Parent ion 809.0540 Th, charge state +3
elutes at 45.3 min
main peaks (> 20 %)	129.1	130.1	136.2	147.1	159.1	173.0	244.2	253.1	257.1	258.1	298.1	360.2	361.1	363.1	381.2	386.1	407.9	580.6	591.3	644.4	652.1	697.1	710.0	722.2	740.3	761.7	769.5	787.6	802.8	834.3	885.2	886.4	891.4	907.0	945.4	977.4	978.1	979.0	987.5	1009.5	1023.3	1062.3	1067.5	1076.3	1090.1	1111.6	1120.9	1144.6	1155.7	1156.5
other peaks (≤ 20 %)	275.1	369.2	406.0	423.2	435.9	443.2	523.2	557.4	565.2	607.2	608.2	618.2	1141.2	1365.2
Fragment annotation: b6 = 652.1; y20(2+) = 1144.6; b2 = 253.1; y1-H2O = 129.1; b15(2+) = 834.3; b16(2+) = 891.4; y17(2+) = 987.5; b14(2+) = 769.5; y18(2+) = 1023.3; y2-NH3 = 258.1; y3-NH3 = 386.1; b19(2+) = 1076.3; y2-H2O = 257.1; y1 = 147.1; b3 = 381.2; y5 = 644.4; b10 = 1009.5; b3-H2O = 363.1; y2 = 275.1; b8(2+) = 406.0; b5 = 523.2; y9(2+) = 565.2
Shortlist:
1. HDQAAESAQAMRQLEDQLQQK	confident, 99%
Precursor mass error: -2.1 ppm; Intensity explained: 35%; Cleavages seen: 14 of 20; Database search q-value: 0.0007; Species: Mus musculus; Stretches of unproven order: S7-A8, Q9-A10, M11-R12, Q13-L14, Q17-Q19

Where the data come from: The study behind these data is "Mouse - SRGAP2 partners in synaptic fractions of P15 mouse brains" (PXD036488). Material from Mus musculus was analysed. Sample details: strain: Swiss; material: brain synaptic membrane fraction; time: postnatal day 15; extract: co-immunoprecipitation, on-bead tryptic digest. Digestion enzyme: trypsin. The instrument in this experiment was Orbitrap Fusion; ions were fragmented by HCD. Low-resolution MS/MS; allow 0.5 m/z on fragment masses.